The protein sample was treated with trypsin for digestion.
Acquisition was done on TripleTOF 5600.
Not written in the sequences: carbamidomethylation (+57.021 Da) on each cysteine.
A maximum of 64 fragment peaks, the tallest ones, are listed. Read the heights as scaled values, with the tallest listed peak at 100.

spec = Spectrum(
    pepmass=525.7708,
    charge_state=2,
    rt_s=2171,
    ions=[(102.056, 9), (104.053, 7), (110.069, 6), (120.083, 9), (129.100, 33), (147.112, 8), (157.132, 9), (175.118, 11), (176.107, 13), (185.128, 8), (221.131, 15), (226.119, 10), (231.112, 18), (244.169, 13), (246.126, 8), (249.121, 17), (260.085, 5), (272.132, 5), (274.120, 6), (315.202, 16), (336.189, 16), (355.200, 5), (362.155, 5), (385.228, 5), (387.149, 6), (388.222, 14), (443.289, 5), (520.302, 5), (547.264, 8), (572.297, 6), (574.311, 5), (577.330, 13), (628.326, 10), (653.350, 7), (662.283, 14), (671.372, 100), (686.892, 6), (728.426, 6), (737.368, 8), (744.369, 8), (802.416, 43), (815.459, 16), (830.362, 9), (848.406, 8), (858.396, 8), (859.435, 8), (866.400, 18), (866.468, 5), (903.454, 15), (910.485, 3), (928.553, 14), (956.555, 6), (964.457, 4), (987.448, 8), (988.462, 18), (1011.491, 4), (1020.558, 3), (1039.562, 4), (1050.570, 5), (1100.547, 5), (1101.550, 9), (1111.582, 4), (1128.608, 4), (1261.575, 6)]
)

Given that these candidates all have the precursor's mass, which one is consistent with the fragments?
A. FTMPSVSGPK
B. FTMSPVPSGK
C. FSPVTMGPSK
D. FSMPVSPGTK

A.

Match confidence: almost certain, 99%
Ions assigned: [(104.053, "immonium M"), (120.083, "immonium F"), (129.100, "y1-H2O"), (147.112, "y1"), (221.131, "a2"), (231.112, "b2-H2O"), (244.169, "y2"), (249.121, "b2"), (336.189, "y7++"), (362.155, "b3-H2O"), (388.222, "y4"), (574.311, "y6"), (653.350, "y7-H2O"), (671.372, "y7"), (802.416, "y8"), (903.454, "y9")]